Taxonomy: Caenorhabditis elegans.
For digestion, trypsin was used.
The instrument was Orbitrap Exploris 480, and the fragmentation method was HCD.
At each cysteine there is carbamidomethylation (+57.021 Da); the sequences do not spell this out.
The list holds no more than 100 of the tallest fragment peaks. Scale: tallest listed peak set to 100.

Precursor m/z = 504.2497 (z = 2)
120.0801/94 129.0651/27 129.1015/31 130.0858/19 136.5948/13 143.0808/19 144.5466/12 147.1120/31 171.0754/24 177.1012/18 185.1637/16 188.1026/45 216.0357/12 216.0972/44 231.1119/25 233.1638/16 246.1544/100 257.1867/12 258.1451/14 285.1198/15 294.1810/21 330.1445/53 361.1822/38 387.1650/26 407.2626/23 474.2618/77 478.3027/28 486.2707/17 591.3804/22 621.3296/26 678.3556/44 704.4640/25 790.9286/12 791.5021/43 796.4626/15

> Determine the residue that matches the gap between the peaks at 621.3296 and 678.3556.
Measured gap 57.0260 versus residue mass 57.0215: a match to glycine (G).

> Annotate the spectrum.
y2 at 246.1544, y3 at 361.1822, y4 at 474.2618, y5 at 621.3296, y6 at 678.3556, b3 at 330.1445, b4 at 387.1650, a2 at 231.1119, AG internal at 129.0651, Imm-F at 120.0801

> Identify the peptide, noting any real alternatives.
[-17.0265]-QFAGFIDAR
How sure: 99%

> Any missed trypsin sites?
Missed sites: 0.

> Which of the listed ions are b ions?
b3 and b4.

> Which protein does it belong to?
ANK_REP_REGION domain-containing protein (CELE_F22G12.4, O45398), residues 969 to 977.